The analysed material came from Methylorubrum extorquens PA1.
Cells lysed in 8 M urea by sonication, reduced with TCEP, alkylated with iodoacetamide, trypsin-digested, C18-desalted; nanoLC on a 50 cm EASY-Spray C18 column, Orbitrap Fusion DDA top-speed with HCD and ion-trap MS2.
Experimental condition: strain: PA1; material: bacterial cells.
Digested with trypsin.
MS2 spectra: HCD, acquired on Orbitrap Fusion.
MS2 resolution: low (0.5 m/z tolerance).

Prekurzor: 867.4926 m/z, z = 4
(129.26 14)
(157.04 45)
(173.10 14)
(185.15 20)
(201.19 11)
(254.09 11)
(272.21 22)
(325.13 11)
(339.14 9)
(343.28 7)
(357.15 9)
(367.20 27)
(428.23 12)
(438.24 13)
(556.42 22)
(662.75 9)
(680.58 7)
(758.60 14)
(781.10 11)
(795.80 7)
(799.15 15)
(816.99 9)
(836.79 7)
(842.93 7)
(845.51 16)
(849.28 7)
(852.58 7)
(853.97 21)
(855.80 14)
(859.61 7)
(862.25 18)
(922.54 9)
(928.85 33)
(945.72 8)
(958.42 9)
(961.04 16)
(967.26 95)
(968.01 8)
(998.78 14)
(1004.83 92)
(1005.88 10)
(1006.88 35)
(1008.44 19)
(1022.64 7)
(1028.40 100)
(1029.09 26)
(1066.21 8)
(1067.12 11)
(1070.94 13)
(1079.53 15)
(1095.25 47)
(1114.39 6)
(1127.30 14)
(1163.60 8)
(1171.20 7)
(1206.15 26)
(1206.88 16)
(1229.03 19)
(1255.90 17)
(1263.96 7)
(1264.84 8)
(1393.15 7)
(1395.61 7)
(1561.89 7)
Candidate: LASIALDGTDVASIKPLLKGPTLLAYSSDPVAAAK (0.99)
Modified residues: none | Calculated mass: 3465.9334 Da | Precursor error: +2.3 ppm | Intensity explained: 64% | Measured neutral mass: 3465.941 Da
Fragment ions:
y6 556.42
y8 758.60
y9 845.51
y10 1008.44
y11 1079.53
y19²⁺ 958.42
y20²⁺ 1006.88
y21²⁺ 1070.94
y22²⁺ 1127.30
y24²⁺ 1206.15
y25²⁺ 1255.90
y28³⁺ 928.85
y29³⁺ 967.26
y30³⁺ 1004.83
y31³⁺ 1028.40
y32³⁺ 1066.21
y33³⁺ 1095.25
b2 185.15
b3 272.21
y2-NH3 201.19
y4-NH3 343.28
b4-H2O 367.20
b5-H2O 438.24
a2 157.04
y16²⁺ or y23³⁺ 781.10